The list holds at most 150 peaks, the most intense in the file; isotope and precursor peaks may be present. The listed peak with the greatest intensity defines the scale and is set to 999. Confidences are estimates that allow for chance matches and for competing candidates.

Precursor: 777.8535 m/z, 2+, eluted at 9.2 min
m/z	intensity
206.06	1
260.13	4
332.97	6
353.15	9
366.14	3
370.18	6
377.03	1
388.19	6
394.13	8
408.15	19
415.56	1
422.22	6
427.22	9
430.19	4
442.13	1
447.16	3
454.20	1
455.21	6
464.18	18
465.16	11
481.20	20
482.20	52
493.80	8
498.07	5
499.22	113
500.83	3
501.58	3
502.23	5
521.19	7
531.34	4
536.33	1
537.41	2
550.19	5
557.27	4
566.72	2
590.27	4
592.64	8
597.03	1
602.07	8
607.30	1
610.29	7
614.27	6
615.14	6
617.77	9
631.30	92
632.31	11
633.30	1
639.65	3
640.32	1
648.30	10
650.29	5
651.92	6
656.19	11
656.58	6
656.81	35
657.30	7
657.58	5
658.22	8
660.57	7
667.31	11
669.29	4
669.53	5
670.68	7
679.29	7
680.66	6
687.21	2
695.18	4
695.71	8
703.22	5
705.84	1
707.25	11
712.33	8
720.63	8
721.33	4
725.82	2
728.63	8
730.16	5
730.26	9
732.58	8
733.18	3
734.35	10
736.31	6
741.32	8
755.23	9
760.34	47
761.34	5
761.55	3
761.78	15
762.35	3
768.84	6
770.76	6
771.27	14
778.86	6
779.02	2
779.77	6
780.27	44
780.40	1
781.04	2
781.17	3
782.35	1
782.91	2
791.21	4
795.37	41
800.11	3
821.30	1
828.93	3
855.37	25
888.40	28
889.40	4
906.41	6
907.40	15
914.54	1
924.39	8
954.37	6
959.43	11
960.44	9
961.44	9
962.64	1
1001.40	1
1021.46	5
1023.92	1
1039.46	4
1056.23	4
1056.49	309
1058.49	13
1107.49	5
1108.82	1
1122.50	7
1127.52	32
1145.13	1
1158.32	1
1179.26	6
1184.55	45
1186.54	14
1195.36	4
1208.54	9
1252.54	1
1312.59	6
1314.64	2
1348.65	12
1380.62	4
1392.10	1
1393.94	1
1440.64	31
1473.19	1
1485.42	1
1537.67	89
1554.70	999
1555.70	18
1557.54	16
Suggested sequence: GGQQGAPAQEPTEER (0.99)
Modifications: none
Theoretical neutral mass: 1553.7070 Da
Precursor mass error: -9.4 ppm
Matched intensity: 72%
Cleavages seen: 11 of 14
Protein match: UDP-N-acetylglucosamine diphosphorylase (PDIGIT_LOCUS12813, A0A9W4XT37)
Observed mass: 1553.692 Da
Peak annotations: b4-H2O 353.15, b6-H2O 481.20, b6-NH3 482.20, b6 499.22, y5-NH3 614.27, y5 631.30, y12-NH3++ 648.30, b8-NH3 650.29, y12++ 656.81, b8 667.31, y6 760.34, y6 iso1 761.34, y6 iso2 762.35, prec-H2O++ 768.84, b9 795.37, y7 888.40, y7 iso1 889.40, y8 959.43, y8 iso1 960.44, y8 iso2 961.44, b11 1021.46, y9-NH3 1039.46, y9 1056.49, b12 1122.50, y10 1127.52, y11 1184.55, y12 1312.59, y13 1440.64, prec 1554.70, prec iso1 1555.70

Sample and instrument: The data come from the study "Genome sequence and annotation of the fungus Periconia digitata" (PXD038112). Species of origin: Periconia digitata. Sample conditions: strain: Y3 (CNCM I-4278); material: mycelium. Peptides were produced with trypsin as the protease. Recorded on timsTOF Pro.